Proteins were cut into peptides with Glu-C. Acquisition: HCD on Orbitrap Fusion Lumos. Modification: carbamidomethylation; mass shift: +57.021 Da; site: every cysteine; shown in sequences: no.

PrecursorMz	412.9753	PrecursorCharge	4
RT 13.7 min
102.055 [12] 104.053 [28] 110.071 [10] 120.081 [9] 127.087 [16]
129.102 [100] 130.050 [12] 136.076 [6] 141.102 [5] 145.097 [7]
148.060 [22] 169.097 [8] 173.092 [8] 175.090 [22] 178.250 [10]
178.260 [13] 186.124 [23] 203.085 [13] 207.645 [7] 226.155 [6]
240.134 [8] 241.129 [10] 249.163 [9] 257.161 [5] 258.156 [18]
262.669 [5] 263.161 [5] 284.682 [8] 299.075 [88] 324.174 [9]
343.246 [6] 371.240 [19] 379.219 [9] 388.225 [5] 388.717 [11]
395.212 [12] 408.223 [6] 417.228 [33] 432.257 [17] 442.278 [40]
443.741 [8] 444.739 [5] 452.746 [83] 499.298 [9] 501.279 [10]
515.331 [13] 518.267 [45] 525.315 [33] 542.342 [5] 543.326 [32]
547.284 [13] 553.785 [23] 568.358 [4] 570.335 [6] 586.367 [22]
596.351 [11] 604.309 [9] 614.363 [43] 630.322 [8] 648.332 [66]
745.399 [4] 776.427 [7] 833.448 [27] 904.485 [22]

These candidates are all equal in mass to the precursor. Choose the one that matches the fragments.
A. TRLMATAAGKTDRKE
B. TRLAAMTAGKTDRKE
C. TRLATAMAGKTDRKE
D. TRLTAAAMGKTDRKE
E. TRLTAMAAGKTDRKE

TRLATAMAGKTDRKE, choice C.

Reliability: 0.99
Interpreted peaks: immonium E = 102.055, immonium M = 104.053, y1-H2O = 130.050, int(AT-CO) = 145.097, y1 = 148.060, int(AT) = 173.092, int(AM-CO) = 175.090, b3++ = 186.124, int(AM) = 203.085, b2-NH3 = 241.129, int(AGK) = 257.161, b2 = 258.156, b5-H2O++ = 263.161, a3 = 343.246, b3 = 371.240, y6++ = 388.717, y7-H2O++ = 408.223, y7++ = 417.228, y3 = 432.257, b4 = 442.278, y8-H2O++ = 443.741, y8++ = 452.746, b10++ = 501.279, a5 = 515.331, y9++ = 518.267, b5-H2O = 525.315, b5 = 543.326, y4 = 547.284, y10++ = 553.785, a6 = 586.367, b6-H2O = 596.351, y11++ = 604.309, b6 = 614.363, y5-H2O = 630.322, y5 = 648.332, b7 = 745.399, y6 = 776.427, y7 = 833.448, y8 = 904.485